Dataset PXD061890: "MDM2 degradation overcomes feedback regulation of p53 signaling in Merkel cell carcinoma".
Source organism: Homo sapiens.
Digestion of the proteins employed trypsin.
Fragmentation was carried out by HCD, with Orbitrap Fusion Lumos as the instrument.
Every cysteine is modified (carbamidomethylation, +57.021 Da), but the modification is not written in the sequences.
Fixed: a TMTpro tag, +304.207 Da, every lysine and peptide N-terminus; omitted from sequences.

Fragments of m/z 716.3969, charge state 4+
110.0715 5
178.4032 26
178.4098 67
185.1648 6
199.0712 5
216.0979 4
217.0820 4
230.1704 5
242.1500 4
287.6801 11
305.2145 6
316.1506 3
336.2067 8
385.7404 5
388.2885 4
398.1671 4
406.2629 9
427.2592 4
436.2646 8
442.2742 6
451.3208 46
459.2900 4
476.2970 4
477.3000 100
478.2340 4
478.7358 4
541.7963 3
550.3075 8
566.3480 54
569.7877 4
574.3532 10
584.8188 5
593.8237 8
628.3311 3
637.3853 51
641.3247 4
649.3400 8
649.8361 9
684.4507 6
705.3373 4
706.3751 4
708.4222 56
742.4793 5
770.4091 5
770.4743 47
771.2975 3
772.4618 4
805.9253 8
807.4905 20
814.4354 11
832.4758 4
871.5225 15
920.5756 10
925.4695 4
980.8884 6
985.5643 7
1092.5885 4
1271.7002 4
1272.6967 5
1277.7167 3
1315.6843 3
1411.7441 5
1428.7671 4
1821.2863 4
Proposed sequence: TAPPVTNNSEIQASEVLVAADK
Chance of being right: 0.99
Monoisotopic mass: 2861.5631 Da | Share of listed intensity explained: 61% | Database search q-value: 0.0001 | From protein: Msx2-interacting protein (SPEN, Q96T58) | Species: Homo sapiens | Order taken from the database: P4-V5, N8-E10, Q12-V16
Fragment matches: 199.0712: int. SE-H2O, 216.0979: int. TN, 217.0820: int. SE, 242.1500: int. IQ, 305.2145: whole tag, 316.1506: int. SEV, 406.2629: b1, 451.3208: y1, 459.2900: b2-H2O, 477.3000: b2, 566.3480: y2, 574.3532: b3, 637.3853: y3, 708.4222: y4, 742.4793: a5, 770.4743: b5, 807.4905: y5, 871.5225: b6, 920.5756: y6, 985.5643: b7, 1315.6843: b10, 1411.7441: b11-NH3, 1428.7671: b11